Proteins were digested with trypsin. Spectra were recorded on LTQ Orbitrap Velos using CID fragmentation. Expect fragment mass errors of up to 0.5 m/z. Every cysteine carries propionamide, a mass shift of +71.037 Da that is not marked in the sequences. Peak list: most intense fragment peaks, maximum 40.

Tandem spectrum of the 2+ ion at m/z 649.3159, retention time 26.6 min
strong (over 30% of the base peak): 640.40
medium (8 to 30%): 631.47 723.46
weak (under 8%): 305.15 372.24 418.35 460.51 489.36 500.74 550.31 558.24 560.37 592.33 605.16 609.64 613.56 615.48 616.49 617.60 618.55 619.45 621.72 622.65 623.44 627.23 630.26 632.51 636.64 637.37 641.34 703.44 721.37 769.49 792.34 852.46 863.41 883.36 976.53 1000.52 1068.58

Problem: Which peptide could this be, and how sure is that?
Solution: QTSEEYAALSAK [confident, 99%]

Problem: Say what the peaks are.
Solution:
y3+	305.15
y4+	418.35
y5+	489.36
y6+	560.37
y7+	723.46
y10+	1068.58
b5-NH3+	558.24
b6-NH3+	721.37
b7-NH3+	792.34
b8-NH3+	863.41
b9-NH3+	976.53
p-H2O++	640.40

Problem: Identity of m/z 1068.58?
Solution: m/z 1068.58 is assigned as y10+, that is, the last 10 residues (SEEYAALSAK), charge 1+.